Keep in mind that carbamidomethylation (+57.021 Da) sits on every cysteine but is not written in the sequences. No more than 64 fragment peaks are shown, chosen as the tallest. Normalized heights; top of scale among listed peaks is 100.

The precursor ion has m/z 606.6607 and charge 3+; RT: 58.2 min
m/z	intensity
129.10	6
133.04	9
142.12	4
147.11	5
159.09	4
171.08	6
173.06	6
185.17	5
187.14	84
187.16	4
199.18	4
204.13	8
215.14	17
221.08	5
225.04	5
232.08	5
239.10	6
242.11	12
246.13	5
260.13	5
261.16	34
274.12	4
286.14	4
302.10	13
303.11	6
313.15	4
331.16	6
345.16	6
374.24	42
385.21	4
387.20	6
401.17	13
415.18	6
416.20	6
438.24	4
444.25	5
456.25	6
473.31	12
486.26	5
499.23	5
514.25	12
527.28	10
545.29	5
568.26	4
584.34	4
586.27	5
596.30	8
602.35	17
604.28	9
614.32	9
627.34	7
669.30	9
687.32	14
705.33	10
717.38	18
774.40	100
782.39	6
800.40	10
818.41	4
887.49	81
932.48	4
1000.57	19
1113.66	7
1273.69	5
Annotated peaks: y1-18 at 129.10; immonium C(cam) at 133.04; y1 at 147.11; internal-GD at 173.06; a2 at 187.14; y2 at 204.13; b2 at 215.14; internal-AC at 232.08; internal-STA-18 at 242.11; internal-CL-28 at 246.13; internal-STA at 260.13; y3 at 261.16; internal-CL at 274.12; internal-IGD at 286.14; internal-GDE at 302.10; internal-AAC at 303.11; internal-STAA at 331.16; internal-ACL at 345.16; y4 at 374.24; b4-18 at 385.21; internal-GDEV at 401.17; internal-IGDE at 415.18; internal-AACL at 416.20; y9^2 at 444.25; b5-18 at 456.25; y5 at 473.31; b6-18 at 527.28; b6 at 545.29; y6-18 at 584.34; y6 at 602.35; b7-18 at 687.32; b7 at 705.33; y7 at 717.38; y8 at 774.40; b8-18 at 800.40; b8 at 818.41; y9 at 887.49; y10 at 1000.57; y11 at 1113.66; y12 at 1273.69
Candidate peptides:
1. TISTAACLIIGDEVLGGK, probability 0.99
PTMs: only the fixed ones; Theoretical neutral mass: 1816.9605 Da; Share of listed intensity explained: 82%; Source protein: MoaB/Mog domain-containing protein (FUG_LOCUS350217, A0A4E9DZT5); Species: Gibberella zeae

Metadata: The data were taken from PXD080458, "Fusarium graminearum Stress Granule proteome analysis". Taxon: Fusarium graminearum. The sample: extract: stress granule-enriched fraction. Proteins were digested with trypsin. The peptides were measured on Q Exactive.